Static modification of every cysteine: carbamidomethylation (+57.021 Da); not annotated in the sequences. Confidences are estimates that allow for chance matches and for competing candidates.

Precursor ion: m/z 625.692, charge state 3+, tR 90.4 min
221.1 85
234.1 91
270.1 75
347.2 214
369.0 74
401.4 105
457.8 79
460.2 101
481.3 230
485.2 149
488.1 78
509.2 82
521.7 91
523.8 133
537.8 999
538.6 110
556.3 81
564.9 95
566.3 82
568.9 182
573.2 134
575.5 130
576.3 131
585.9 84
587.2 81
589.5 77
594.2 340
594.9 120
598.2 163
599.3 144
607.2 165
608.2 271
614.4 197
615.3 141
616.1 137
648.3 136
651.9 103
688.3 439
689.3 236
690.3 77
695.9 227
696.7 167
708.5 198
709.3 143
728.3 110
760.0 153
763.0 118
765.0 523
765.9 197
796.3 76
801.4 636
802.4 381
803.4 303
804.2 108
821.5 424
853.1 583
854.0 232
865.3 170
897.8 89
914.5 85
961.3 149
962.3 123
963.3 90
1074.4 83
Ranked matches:
* TSAQ[+0.9840]AILDLM[+15.9949]AVGKAIKK: 0.70
* something unlisted: 0.30
Peaks accounted for: 481.3 y9++; 537.8 y10++; 651.9 y12++; 708.5 y13++; 460.2 b5; 573.2 b6; 801.4 b8; 914.5 b9; 457.8 b9++; 865.3 b17++; 556.3 b6-NH3; 802.4 b8 13C

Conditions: The digesting enzyme was trypsin. Which fragmentation method? CID. Fragment masses are of low resolution, good to about 0.5 m/z.